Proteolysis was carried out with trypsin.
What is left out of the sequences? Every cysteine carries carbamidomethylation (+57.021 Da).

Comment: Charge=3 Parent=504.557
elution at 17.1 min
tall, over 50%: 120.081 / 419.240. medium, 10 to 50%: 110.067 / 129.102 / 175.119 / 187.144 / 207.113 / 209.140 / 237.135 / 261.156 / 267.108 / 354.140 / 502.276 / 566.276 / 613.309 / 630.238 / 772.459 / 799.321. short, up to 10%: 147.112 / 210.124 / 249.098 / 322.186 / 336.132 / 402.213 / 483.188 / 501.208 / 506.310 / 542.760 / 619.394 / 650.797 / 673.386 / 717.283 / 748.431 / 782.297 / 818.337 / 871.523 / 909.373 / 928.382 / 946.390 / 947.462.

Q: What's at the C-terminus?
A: Arginine, symbol R.

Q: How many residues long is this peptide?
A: 12 amino acid residues.

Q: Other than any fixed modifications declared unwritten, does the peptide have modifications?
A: Yes. On the peptide: oxidation on M9.

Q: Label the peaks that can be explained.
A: 120.081 F immonium; 175.119 y1; 207.113 a2; 210.124 y3^2+; 249.098 internal EH-H2O; 267.108 internal EH; 322.186 y2; 336.132 internal SEH-H2O; 354.140 internal SEH; 402.213 y3-NH3; 419.240 y3; 501.208 b4; 502.276 y4-CH4SO; 566.276 y4; 717.283 b6; 818.337 b7; 928.382 b8-H2O; 946.390 b8; 947.462 y8-CH4SO

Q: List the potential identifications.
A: {"FSEHESTQM(+15.99)PFR": 0.99}

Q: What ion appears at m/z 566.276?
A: The ion observed at m/z 566.276 is y4. It represents the last 4 residues (MPFR), charge 1+.

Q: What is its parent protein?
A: Uncharacterized protein (SMACR_05570, A0A8S8ZFM4), residues 165 to 176.